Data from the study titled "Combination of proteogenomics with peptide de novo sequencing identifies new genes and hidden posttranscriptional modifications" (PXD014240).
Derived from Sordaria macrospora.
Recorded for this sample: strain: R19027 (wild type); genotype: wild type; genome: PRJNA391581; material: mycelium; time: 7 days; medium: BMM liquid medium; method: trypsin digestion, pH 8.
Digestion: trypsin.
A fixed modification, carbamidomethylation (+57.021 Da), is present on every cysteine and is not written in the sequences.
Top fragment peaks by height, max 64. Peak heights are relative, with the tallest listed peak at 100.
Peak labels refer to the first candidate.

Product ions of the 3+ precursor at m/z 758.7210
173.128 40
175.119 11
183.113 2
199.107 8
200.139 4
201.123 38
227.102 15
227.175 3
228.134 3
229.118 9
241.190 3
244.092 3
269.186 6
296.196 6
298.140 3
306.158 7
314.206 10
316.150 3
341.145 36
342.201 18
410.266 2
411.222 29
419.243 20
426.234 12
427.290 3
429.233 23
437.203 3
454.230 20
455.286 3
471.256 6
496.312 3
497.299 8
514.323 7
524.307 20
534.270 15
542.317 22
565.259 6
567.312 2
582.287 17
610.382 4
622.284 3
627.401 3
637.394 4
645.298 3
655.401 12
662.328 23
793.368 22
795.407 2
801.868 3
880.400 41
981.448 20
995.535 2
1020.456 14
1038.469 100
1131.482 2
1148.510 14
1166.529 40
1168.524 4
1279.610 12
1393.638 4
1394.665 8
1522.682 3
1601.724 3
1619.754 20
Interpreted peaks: 175.119 is y1 +R, 306.158 is y2 +M, 419.243 is y3 +L, 534.270 is y4 +D, 662.328 is y5 +Q, 793.368 is y6 +M, 880.400 is y7 +S, 981.448 is y8 +T, 1038.469 is y9 +G, 1166.529 is y10 +Q, 1279.610 is y11 +L, 1619.754 is y14 +PEN, 201.123 is b2 +SL, 314.206 is b3 +L, 429.233 is b4 +D, 542.317 is b5 +L, 655.401 is b6 +L, 995.535 is b9 +PEN, 645.298 is y5-NH3, 1020.456 is y9-H2O, 1148.510 is y10-H2O, 1601.724 is y14-H2O, 801.868 is y14-NH3 2+, 183.113 is b2-H2O, 296.196 is b3-H2O, 411.222 is b4-H2O, 524.307 is b5-H2O, 637.394 is b6-H2O, 173.128 is a2, 514.323 is a5, 199.107 is int PE-CO, 200.139 is int NL-CO, 227.102 is int PE, 227.175 is int LL, 228.134 is int NL, 229.118 is int LD, 244.092 is int EN, 341.145 is int PEN, 342.201 is int LLD, 454.230 is int LPEN, 455.286 is int LLDL, 582.287 is int PENLQ
Shortlist: {"SLLDLLPENLQGTSMQDLMR": 0.99}
PTMs: none
Mass error: +0.7 ppm
Explained intensity: 89%
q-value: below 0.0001
Protein's organism: Sordaria macrospora
Measured neutral mass: 2273.141 Da